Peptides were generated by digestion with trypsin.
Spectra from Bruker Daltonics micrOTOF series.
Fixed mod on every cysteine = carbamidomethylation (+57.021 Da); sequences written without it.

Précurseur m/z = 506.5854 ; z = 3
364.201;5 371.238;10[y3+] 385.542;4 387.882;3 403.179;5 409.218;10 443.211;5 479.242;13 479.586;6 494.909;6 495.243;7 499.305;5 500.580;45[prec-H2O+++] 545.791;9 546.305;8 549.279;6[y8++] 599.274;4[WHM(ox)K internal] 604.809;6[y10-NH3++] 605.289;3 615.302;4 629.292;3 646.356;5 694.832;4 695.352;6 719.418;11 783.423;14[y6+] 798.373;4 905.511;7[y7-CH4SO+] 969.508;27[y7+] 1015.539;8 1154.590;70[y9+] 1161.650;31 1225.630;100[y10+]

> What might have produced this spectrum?
EYAGQWHM(ox)KPVR
Match confidence: 95%
Runners-up: none

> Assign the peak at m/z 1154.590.
The signal at m/z 1154.590 is annotated y9+: the last 9 residues (GQWHMKPVR), charge 1+.

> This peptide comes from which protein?
Uncharacterized protein (P43SY_001271, A0AAD5LBP2, Pythium insidiosum), residues 95 to 106 (other genes whose proteins hold it: 1).

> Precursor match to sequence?
Against the calculated m/z of 506.5821, the error is +6.5 ppm.